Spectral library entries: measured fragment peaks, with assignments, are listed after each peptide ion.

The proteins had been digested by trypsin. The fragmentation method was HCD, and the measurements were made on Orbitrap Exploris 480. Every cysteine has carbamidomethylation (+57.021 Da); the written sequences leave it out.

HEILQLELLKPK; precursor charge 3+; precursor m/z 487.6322
101.06 15
101.07 52 Imm-Q
102.05 48 Imm-E
110.07 42 Imm-H
111.08 12
113.06 44
115.08 11
120.08 16
123.08 17
129.07 10
129.10 96 y1-H2O+
131.07 15
136.08 21
147.11 15 y1+
157.13 13
197.13 13
215.14 18 internal EI-CO
226.15 13 y2-H2O+
242.19 22 internal LK
243.13 37 internal EI
244.17 68 y2+
267.11 30 b2+
311.17 22 b5++
355.23 16 y3-NH3+
356.22 17 internal EIL
362.18 13 b3-H2O+
372.26 27 y3+
380.19 56 b3+
402.25 11
485.34 34 y4+
493.28 82 b4+
510.30 28
598.43 56 y5+
621.34 100 b5+
709.46 15 y6-H2O+
727.47 52 y6+
734.42 31 b6+
790.46 13
840.55 27 y7+
863.46 17 b7+
Chance of being right: 99%